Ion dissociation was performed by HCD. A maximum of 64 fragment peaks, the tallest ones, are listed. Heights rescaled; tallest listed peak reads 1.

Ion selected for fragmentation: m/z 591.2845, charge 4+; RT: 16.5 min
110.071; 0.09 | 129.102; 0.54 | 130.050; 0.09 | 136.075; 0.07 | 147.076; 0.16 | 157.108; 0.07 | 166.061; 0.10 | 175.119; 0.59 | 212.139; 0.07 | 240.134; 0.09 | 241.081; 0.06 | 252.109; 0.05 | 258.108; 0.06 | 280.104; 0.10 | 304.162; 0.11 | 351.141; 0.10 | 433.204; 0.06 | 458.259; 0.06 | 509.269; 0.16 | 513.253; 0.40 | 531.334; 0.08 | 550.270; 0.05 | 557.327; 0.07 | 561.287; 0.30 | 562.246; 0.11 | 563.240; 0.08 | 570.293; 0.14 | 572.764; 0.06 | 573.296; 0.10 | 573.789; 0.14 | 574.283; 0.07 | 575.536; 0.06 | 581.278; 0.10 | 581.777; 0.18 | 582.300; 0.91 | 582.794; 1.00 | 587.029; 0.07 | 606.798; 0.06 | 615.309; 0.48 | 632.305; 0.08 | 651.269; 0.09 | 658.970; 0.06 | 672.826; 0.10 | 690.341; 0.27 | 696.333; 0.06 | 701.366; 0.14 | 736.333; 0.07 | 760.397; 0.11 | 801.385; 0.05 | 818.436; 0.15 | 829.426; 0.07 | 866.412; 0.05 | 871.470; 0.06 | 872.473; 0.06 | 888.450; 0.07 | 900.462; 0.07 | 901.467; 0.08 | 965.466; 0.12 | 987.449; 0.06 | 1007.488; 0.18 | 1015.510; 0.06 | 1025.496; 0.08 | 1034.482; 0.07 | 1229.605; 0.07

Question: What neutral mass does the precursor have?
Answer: Neutral mass = 4 × (m/z − 1.00728) = 2361.109 Da.

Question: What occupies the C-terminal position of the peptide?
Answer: Arginine, written R.

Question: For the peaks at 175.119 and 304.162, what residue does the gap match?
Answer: The peaks are 129.043 apart, matching glutamate (E) with residue mass 129.043.

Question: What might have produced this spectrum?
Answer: KM(ox)LGGEEEKDPDAQKKEEER
Confidence: very strong

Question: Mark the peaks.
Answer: 157.108 = y1-H2O; 175.119 = y1; 212.139 = b2-CH4SO; 304.162 = y2; 433.204 = y3; 509.269 = y8++; 562.246 = y4; 587.029 = p-NH3++++; 606.798 = y10-NH3++; 615.309 = y10++; 632.305 = b6; 672.826 = y11++; 690.341 = y5; 696.333 = y18+++; 801.385 = y13++; 818.436 = y6; 965.466 = b17++; 987.449 = y17++; 1229.605 = y10